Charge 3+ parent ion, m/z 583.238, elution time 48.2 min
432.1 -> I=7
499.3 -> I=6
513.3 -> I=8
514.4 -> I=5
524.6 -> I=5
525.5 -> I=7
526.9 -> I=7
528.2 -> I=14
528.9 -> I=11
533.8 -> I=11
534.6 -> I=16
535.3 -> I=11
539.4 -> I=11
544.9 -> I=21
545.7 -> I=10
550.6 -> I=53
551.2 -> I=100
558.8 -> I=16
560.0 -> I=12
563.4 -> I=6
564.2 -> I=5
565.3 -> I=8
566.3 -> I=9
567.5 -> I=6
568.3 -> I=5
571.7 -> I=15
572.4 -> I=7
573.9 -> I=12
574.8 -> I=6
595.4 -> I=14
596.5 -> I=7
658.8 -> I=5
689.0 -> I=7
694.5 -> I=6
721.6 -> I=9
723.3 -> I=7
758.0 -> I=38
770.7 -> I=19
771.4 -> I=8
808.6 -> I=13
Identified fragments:
y3 432.1
b8++ 513.3
b9-H3PO4++ 528.2
precursor-H3PO4+++ 550.6
b5 566.3
y4 595.4
y4 iso1 596.5
b10++ 658.8
y10++ 689.0
b11++ 694.5
y11-H3PO4++ 721.6
y5 723.3
y11++ 770.7
Rank 1: AHYGHS(ph)EYQYAWR
Reliability: 85%
Close rivals: AHYGHSEY(ph)QYAWR (10%)
The doubt is over which residue is modified.
Mods: phosphorylation on S6
Formula: C77H99N22O24P
Theoretical neutral mass: 1746.6940 Da
Cleavages seen: 7 of 12
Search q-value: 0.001
From protein: Plakophilin-2 (Pkp2, Q9CQ73)
Protein's organism: Mus musculus
Stretches of unproven order: A1-H2, G4-H5, S6-Y8, W12-R13

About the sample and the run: Source species: Mus musculus. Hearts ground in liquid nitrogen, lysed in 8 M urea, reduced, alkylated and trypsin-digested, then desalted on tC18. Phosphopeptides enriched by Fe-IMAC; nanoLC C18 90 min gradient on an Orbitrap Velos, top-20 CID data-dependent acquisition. Sample conditions: material: heart; extract: phosphopeptide enrichment (Fe-IMAC); method: LTQ Orbitrap Velos, CID ion trap MS/MS. Digestion protease: trypsin. Fragmentation mode: CID. Low-resolution MS/MS; allow 0.5 m/z on fragment masses.